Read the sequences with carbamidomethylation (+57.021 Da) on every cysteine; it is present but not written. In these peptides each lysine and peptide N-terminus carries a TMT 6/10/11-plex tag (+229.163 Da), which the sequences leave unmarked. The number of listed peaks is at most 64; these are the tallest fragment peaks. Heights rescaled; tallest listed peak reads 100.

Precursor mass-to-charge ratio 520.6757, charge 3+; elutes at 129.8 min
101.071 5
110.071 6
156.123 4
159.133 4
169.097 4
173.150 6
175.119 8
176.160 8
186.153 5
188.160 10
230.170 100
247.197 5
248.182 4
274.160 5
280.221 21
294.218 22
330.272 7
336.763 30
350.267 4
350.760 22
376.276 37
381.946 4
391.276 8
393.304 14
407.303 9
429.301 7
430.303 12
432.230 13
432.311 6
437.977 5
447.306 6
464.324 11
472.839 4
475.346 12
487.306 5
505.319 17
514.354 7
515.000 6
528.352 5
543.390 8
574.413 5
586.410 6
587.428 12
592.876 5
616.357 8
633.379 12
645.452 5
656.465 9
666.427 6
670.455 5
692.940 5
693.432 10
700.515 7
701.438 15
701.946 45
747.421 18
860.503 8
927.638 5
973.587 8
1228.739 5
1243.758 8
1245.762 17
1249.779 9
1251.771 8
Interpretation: KLLNQEK
Confidence: 99%
Modifications: only the fixed ones
Calculated monoisotopic mass: 1559.0015 Da
Error: +2.4 ppm
Share of listed intensity explained: 45%
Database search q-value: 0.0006
Source protein: ATP-dependent DNA/RNA helicase DHX36 (Dhx36, Q8VHK9)
Position in protein: 139-145
Species: Mus musculus
Order not fixed by the main ion series: none
Peak assignments:
101.071 5 Imm-Q
110.071 6 unknown
156.123 4 unknown
159.133 4 unknown
169.097 4 unknown
173.150 6 unknown
175.119 8 unknown
176.160 8 unknown
186.153 5 unknown
188.160 10 unknown
230.170 100 intact tag
247.197 5 unknown
248.182 4 unknown
274.160 5 unknown
280.221 21 unknown
294.218 22 b1++
330.272 7 unknown
336.763 30 unknown
350.267 4 unknown
350.760 22 b2++
376.276 37 y1
381.946 4 unknown
391.276 8 unknown
393.304 14 unknown
407.303 9 b3++
429.301 7 unknown
430.303 12 unknown
432.230 13 unknown
432.311 6 unknown
437.977 5 unknown
447.306 6 unknown
464.324 11 b4++
472.839 4 unknown
475.346 12 unknown
487.306 5 y2-H2O
505.319 17 y2
514.354 7 unknown
515.000 6 precursor-NH3+++
528.352 5 b5++
543.390 8 unknown
574.413 5 unknown
586.410 6 unknown
587.428 12 b1
592.876 5 b6++
616.357 8 y3-NH3
633.379 12 y3
645.452 5 unknown
656.465 9 unknown
666.427 6 unknown
670.455 5 unknown
692.940 5 unknown
693.432 10 unknown
700.515 7 b2
701.438 15 unknown
701.946 45 unknown
747.421 18 y4
860.503 8 y5
927.638 5 b4
973.587 8 y6
1228.739 5 unknown
1243.758 8 unknown
1245.762 17 unknown
1249.779 9 unknown
1251.771 8 unknown

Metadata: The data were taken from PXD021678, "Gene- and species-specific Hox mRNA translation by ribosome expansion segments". The sample originates from Mus musculus. Peptides were produced with trypsin as the protease. Instrument: LTQ Orbitrap Elite, HCD.